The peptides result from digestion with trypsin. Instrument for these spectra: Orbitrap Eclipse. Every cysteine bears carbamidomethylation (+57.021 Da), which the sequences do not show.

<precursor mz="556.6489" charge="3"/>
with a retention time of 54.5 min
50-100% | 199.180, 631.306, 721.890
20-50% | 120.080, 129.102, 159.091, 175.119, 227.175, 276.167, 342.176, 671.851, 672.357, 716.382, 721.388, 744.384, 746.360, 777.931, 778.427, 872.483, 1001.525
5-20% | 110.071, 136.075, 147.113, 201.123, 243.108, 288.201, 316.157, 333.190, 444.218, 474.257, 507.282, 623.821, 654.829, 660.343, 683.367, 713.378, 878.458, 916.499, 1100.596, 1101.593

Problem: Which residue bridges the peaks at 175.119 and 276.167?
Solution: The match is threonine (T): gap 101.048, residue mass 101.048.

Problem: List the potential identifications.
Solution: ILVNQVEKLPEETR - very high

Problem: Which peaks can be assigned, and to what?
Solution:
| m/z | ion |
|---|---|
| 175.12 | y1 |
| 199.18 | a2 |
| 227.18 | b2 |
| 243.11 | internal-NQ |
| 276.17 | y2 |
| 316.16 | y5 2+ |
| 342.18 | internal-VNQ |
| 631.31 | y5 |
| 671.85 | y11 2+ |
| 672.36 | y11 2+ 13C |
| 721.39 | y12 2+ |
| 721.89 | y12 2+ 13C |
| 744.38 | y6 |
| 777.93 | y13 2+ |
| 778.43 | y13 2+ 13C |
| 872.48 | y7 |
| 1001.53 | y8 |
| 1100.60 | y9 |
| 1101.59 | y9 13C |

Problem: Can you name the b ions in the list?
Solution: b2.

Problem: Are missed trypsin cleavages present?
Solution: Yes; the enzyme missed 1, after K8.